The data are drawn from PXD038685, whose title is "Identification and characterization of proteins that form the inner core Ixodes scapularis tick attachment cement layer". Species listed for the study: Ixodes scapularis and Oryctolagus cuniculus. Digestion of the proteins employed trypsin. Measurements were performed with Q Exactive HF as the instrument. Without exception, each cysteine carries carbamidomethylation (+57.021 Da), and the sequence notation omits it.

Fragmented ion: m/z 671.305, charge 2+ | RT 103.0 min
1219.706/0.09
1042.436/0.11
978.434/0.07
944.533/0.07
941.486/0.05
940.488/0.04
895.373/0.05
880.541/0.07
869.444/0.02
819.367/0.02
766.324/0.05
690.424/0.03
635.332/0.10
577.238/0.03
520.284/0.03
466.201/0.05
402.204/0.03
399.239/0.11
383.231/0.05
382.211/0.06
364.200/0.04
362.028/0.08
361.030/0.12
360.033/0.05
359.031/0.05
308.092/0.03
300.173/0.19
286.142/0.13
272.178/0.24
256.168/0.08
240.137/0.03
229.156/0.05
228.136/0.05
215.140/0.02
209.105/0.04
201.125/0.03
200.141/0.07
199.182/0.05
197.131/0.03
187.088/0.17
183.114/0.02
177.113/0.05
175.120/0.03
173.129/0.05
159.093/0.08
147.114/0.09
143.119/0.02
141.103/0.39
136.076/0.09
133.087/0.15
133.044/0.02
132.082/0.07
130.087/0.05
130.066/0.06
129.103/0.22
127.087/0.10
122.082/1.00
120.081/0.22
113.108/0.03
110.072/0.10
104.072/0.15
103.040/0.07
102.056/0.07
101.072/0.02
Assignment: LWFENWGM[Oxidation]DK (0.85)
PTMs: oxidation on M8
Explained intensity: 26%
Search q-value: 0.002
Cleavage: one end was not made by the enzyme
Residues whose order the peaks leave open: L1-W2, N5-W6, G7-D9
Annotated peaks:
102.056: immonium E
120.081: immonium F
129.103: y1-H2O
130.087: y1-NH3
147.114: y1
159.093: immonium W
272.178: a2
300.173: b2
402.204: y4-CH4SO
466.201: y4
766.324: y6
895.373: y7
978.434: y8-CH4SO
1042.436: y8